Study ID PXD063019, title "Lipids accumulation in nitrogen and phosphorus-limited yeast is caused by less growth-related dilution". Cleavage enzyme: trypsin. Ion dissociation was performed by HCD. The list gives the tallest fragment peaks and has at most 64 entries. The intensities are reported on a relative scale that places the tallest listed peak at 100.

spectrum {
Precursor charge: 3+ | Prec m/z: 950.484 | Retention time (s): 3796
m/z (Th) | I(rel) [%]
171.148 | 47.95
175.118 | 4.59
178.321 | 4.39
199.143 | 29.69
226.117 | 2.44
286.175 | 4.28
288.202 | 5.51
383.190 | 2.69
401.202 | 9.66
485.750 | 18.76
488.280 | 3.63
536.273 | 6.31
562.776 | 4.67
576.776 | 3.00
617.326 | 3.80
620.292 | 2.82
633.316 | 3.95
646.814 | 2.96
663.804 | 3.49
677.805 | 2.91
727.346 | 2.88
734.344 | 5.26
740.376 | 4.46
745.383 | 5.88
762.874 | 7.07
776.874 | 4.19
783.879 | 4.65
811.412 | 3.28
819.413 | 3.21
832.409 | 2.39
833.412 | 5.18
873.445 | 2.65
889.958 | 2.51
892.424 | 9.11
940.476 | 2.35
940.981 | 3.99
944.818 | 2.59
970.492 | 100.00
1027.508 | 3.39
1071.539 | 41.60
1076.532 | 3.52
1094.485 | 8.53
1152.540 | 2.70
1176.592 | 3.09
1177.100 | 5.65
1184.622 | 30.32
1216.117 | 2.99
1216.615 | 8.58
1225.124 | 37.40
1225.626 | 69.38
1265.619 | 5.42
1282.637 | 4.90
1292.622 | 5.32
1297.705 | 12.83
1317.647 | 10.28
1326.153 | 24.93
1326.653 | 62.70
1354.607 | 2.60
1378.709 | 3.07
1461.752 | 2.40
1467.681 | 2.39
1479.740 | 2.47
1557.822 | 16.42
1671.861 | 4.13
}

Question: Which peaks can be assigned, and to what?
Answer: a2 (171.148) | y1 (175.118) | b2 (199.143) | internal PQ (226.117) | b3 (286.175) | y2 (288.202) | b4-H2O (383.190) | b4 (401.202) | y8 2+ (485.750) | y4 (488.280) | y9 2+ (536.273) | y5 (617.326) | b13 2+ (646.814) | y6 (745.383) | b15 2+ (776.874) | b16 2+ (833.412) | y7 (873.445) | b17 2+ (889.958) | b18 2+ (940.476) | b18 2+ 13C (940.981) | y8 (970.492) | y9 (1071.539) | y19 2+ (1076.532) | y21 2+ (1176.592) | y21 2+ 13C (1177.100) | y10 (1184.622) | y22-H2O 2+ (1216.117) | y22-NH3 2+ (1216.615) | y22 2+ (1225.124) | y22 2+ 13C (1225.626) | y23 2+ (1282.637) | b13 (1292.622) | y11 (1297.705) | y24-NH3 2+ (1317.647) | y24 2+ (1326.153) | y24 2+ 13C (1326.653) | y13 (1557.822) | y14 (1671.861)

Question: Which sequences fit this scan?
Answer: VVSDPSLNAASHNPYLLTPQQEAELR, probability 0.99